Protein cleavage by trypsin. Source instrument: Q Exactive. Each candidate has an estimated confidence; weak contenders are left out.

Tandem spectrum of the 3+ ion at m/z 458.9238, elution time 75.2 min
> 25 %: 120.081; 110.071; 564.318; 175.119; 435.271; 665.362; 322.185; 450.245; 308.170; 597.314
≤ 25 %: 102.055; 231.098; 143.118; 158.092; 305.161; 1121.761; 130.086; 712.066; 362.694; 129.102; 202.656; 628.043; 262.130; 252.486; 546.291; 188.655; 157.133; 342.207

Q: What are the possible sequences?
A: GIHAAFLTEIFR
P(correct): 0.99

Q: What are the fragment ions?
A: Imm-E (102.055); Imm-H (110.071); Imm-F (120.081); a2+ (143.118); y1-NH3+ (158.092); y1+ (175.119); internal TE (231.098); y2-NH3+ (305.161); b3+ (308.170); y2+ (322.185); y3+ (435.271); b5+ (450.245); y4+ (564.318); b6+ (597.314); y5+ (665.362)

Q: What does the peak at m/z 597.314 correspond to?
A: Peak at m/z 597.314, assigned b6+: the first 6 residues (GIHAAF), charge 1+.